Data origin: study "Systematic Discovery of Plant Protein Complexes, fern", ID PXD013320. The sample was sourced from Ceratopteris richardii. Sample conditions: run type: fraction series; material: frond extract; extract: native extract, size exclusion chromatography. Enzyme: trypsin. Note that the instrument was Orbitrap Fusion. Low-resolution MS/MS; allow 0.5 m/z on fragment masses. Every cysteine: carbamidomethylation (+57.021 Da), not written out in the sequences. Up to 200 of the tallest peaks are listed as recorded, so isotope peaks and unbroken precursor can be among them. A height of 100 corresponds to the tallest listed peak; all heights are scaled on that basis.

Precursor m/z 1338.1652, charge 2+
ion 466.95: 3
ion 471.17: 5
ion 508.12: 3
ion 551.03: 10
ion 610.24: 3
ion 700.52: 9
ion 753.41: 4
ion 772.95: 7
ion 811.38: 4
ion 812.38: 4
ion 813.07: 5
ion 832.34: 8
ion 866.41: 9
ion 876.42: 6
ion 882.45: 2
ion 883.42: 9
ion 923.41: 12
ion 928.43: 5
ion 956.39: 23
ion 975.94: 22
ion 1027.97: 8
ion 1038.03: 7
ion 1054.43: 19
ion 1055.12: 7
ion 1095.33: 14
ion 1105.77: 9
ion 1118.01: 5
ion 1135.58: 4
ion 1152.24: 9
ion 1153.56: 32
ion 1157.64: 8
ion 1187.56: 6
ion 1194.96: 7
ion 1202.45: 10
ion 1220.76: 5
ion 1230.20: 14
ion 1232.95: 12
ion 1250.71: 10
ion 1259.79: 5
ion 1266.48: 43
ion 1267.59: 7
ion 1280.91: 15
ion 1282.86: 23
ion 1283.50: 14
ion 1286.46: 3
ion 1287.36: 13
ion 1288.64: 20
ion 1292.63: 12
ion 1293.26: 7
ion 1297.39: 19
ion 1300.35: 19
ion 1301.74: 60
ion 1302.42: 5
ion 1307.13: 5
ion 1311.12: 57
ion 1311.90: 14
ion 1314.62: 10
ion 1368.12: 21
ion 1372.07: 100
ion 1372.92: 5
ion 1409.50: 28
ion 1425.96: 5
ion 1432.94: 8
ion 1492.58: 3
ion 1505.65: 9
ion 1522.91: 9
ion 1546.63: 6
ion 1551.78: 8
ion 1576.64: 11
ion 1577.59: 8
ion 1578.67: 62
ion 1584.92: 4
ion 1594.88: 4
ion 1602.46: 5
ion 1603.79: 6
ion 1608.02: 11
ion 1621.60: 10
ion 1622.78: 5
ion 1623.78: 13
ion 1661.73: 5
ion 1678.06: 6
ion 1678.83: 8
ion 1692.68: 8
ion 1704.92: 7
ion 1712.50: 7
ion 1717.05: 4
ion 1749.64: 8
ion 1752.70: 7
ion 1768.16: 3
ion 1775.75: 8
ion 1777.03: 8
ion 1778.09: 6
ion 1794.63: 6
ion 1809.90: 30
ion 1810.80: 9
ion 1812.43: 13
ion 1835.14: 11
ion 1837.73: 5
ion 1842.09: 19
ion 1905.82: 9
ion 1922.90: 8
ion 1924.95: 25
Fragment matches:
811.38	y7
882.45	y8 +A
1054.43	y10 +AT
1153.56	y11 +V
1266.48	y12 +L
1623.78	y15 +EEV
1752.70	y16 +E
1809.90	y17 +G
1922.90	y18 +I
1280.91	y24(2+)
753.41	b7
866.41	b8 +I
923.41	b9 +G
1409.50	b13
1522.91	b14 +L
1621.60	b15 +V
1692.68	b16 +A
1135.58	y11-18
1905.82	y18-17
508.12	b5-18
1292.63	b12-18
1505.65	b14-17
1603.79	b15-18
1775.75	b17-18
1267.59	y12+i
1622.78	b15+i
1810.80	y17+i
Candidates, best first: {"DPSPENLIGEEEVLVATAPFPHLSN": 0.85}
Modifications: none | Explained intensity: 26% | Backbone bonds with an ion: 11 of 24 | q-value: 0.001 | Protein: SMP-30/Gluconolactonase/LRE-like region domain-containing protein (KP509_08G052000, A0A8T2UAG0) | Cleavage: one end was not made by the enzyme | Order taken from the database: P2-L7, E11-V13, P19-N25